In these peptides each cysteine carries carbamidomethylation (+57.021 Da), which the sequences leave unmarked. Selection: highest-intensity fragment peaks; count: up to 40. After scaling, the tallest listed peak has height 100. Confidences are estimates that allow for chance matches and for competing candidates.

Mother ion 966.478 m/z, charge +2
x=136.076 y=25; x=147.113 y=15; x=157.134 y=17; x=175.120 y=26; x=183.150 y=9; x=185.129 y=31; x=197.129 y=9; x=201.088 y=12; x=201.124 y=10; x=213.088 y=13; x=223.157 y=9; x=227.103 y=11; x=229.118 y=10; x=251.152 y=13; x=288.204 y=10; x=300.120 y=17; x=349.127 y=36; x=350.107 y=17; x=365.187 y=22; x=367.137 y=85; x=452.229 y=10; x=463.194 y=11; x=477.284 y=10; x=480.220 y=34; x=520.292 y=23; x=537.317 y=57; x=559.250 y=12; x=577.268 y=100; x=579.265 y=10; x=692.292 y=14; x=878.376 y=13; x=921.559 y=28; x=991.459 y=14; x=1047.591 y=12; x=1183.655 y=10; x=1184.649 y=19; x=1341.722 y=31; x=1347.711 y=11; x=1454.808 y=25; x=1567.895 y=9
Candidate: IAVGSDADLVIWDPDSMK [fairly high]
Modified residues: none; Chemical formula: C85H134N20O29S; Monoisotopic mass: 1930.9346 Da; Share of listed intensity explained: 29%; Stretches of unproven order: I1-A2, V3-V10, P14-D15, S16-M17
Matched peaks:
| m/z | ion |
|---|---|
| 577.268 | y5+ |
| 185.129 | b2+ |
| 365.187 | y3+ |
| 157.134 | a2+ |
| 300.120 | int. PDS |
| 147.113 | y1+ |
| 692.292 | y6+ |
| 991.459 | y8+ |
| 878.376 | y7+ |

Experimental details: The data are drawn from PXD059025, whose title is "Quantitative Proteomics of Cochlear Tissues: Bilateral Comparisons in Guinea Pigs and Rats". Organisms in this study: Rattus norvegicus and Cavia porcellus. Sample details: run type: fraction series; material: cochlea (whole tissue); health: healthy; extract: SDS-PAGE in-gel trypsin digest; fraction: gel slice 4. Protease: trypsin. Which instrument and fragmentation? Q Exactive and HCD.